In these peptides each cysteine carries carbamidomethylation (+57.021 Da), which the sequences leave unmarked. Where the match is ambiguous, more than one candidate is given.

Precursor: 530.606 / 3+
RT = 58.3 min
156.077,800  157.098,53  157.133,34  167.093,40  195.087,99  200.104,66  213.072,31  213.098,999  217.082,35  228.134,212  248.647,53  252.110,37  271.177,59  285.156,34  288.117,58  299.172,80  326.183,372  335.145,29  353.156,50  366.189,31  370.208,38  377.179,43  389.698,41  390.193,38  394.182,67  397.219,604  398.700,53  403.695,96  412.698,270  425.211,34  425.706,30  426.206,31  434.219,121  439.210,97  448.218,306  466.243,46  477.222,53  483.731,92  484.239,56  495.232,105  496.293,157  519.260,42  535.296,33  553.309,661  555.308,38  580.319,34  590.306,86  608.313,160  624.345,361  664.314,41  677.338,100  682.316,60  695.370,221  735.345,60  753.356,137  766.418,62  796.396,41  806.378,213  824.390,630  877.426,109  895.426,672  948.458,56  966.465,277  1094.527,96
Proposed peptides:
* AAGGHTLSEAAAGVALGH, 99%
Theoretical neutral mass: 1588.7958 Da
Explained intensity: 86%
Cleavages seen: 13 of 17
Measured neutral mass: 1588.796 Da
Annotated peaks: 156.077 (y1) | 213.098 (y2) | 326.183 (y3) | 397.219 (y4) | 496.293 (y5) | 248.647 (y5²⁺) | 553.309 (y6) | 624.345 (y7) | 766.418 (y9) | 200.104 (b3) | 394.182 (b5) | 495.232 (b6) | 608.313 (b7) | 824.390 (b9) | 412.698 (b9²⁺) | 895.426 (b10) | 448.218 (b10²⁺) | 966.465 (b11) | 483.731 (b11²⁺) | 519.260 (b12²⁺) | 1094.527 (b13) | 195.087 (y2-H2O) | 477.222 (b6-H2O) | 590.306 (b7-H2O) | 677.338 (b8-H2O) | 806.378 (b9-H2O) | 403.695 (b9-H2O²⁺) | 877.426 (b10-H2O) | 439.210 (b10-H2O²⁺) | 948.458 (b11-H2O) | 366.189 (a5) | 580.319 (a7) | 796.396 (a9) | 157.098 (int(GV)) | 217.082 (int(SE)) | 228.134 (int(AGV)) | 252.110 (int(GGH)) | 288.117 (int(SEA)) | 299.172 (int(AAGV)) | 353.156 (int(GGHT))

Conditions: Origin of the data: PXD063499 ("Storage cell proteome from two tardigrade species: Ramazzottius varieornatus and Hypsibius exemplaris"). Species listed for the study: Ramazzottius varieornatus and Hypsibius exemplaris. Sample details: material: storage cells; treatment: starved 48 h. Proteolysis was carried out with trypsin. The mass spectrometer used was Orbitrap Exploris 480, with HCD as the fragmentation method.